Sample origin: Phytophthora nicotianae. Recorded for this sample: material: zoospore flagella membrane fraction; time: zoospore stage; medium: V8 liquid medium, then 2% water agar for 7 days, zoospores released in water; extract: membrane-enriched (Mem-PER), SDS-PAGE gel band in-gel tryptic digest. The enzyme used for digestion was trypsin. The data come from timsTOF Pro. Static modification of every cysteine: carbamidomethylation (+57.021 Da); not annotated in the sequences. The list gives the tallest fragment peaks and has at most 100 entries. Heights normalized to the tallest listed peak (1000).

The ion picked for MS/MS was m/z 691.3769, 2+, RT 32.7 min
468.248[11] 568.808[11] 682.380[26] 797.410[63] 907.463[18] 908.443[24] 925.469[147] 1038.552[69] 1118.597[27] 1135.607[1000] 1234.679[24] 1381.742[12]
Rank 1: FVPLQDTISSFK (99%)
Modified residues: none
Precursor mass error: +7.5 ppm
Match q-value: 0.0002
Observed mass: 1380.739 Da
Residues whose order the peaks leave open: T7-I8, S9-K12
Matched peaks: 468.248 is y4 | 682.380 is y6 | 797.410 is y7 | 925.469 is y8 | 1038.552 is y9 | 1135.607 is y10 | 1234.679 is y11 | 907.463 is y8-H2O | 908.443 is y8-NH3 | 1381.742 is prec